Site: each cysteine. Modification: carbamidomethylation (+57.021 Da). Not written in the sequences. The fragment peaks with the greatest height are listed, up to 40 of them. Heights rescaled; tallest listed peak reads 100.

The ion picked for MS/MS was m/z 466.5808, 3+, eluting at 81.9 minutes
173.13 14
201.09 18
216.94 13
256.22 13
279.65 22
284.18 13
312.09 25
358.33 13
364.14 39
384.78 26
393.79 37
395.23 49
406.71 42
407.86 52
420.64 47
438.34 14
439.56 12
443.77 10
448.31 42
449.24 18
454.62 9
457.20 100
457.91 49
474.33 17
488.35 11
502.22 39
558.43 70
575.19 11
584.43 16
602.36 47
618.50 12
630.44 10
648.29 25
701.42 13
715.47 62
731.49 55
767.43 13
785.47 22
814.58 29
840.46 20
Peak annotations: b6^2 (364.14), y6^2 (384.78), y3 (395.23), b7^2 (420.64), b8^2 (502.22), y4 (558.43), y9^2 (584.43), b5 (630.44), b7 (840.46)
Match: MVHDFPIYPIR(+10), probability 0.99
Modified residues: a heavy SILAC label on R11 | Chemical formula: C60[13C]6H98N12[15N]4O15S | Mass error: +0.3 ppm | Matched intensity: 27% | Bond coverage: 5 of 10 | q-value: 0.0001 | Protein: Esterase-like protein (NWMN_2251, A0A0H3KA53) | Measured neutral mass: 1396.721 Da

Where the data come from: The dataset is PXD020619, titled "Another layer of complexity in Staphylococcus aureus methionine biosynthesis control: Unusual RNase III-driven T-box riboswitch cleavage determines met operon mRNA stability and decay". Derived from Staphylococcus aureus subsp. aureus str. Newman. For digestion, trypsin was used. Ion dissociation was performed by CID. Fragment m/z values are accurate only to about 0.5.